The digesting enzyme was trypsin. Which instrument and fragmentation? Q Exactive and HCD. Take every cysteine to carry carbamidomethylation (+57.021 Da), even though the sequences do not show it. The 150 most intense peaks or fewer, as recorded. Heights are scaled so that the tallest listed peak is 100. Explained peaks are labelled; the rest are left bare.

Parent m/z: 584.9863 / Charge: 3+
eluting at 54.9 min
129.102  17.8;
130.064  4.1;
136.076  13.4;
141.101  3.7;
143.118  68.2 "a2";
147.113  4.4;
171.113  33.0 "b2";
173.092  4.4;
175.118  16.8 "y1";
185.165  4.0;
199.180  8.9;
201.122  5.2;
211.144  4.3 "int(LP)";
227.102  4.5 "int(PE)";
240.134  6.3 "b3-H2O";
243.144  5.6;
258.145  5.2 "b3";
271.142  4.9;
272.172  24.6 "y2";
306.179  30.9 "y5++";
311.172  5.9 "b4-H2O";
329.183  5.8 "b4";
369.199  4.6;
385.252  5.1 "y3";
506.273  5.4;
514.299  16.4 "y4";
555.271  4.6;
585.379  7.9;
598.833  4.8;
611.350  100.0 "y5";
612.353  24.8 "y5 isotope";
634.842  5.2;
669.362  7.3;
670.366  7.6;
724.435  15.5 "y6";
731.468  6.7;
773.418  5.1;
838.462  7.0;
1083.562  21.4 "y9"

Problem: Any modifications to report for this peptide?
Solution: Affirmative: a diglycine remnant of ubiquitin on K6.

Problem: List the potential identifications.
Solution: AVSAVK(gg)NMNLPEIPR (confidence 0.99)

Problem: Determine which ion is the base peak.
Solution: m/z 611.350 is labelled y5, which refers to the last 5 residues (PEIPR), charge 1+.

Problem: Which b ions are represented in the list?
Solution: b2, b3 and b4.

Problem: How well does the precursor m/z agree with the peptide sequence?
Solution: Using the theoretical m/z of 584.9857, one obtains an error of +1.0 ppm.

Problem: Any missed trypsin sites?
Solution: Missed sites: 0.